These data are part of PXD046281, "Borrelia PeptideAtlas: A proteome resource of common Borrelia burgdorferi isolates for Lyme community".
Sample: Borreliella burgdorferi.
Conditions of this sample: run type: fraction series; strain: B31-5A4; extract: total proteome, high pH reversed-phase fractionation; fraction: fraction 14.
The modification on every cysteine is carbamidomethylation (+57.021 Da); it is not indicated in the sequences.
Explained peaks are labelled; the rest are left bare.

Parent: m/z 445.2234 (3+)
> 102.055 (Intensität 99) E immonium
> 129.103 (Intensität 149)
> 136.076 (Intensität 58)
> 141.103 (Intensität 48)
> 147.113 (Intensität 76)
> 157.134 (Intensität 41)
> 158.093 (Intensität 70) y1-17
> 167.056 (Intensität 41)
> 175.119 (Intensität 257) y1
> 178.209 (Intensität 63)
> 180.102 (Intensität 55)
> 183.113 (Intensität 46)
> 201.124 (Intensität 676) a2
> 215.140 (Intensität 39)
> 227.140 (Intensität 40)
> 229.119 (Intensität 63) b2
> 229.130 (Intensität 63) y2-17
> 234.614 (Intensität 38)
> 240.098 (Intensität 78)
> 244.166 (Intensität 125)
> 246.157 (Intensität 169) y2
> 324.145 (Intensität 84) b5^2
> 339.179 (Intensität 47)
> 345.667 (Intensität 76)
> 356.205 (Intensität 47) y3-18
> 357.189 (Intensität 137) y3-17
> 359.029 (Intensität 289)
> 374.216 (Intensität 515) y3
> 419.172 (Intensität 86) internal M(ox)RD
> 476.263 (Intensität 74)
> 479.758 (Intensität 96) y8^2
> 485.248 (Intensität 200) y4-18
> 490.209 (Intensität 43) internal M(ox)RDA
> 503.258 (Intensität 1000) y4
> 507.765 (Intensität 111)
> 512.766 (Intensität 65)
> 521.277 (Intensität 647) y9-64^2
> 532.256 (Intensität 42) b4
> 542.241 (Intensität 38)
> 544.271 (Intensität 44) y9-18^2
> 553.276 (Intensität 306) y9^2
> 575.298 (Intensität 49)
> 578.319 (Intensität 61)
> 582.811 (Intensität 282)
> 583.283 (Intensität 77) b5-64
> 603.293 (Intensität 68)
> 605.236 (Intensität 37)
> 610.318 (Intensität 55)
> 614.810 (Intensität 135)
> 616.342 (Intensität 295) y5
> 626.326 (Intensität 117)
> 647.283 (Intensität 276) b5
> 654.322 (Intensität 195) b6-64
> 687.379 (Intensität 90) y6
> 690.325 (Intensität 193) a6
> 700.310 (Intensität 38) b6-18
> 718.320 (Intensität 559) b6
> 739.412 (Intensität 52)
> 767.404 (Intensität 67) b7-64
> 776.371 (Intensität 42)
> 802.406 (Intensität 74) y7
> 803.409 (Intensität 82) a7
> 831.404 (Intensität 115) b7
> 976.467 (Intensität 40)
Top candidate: DLM(ox)RDALEQAR (99%)
Theoretical neutral mass: 1332.6456 Da; Precursor error: +2.1 ppm; Intensity explained: 73%; Bonds covered: 9 of 10; Precursor neutral mass: 1332.648 Da; Order not fixed by the main ion series: D1-L2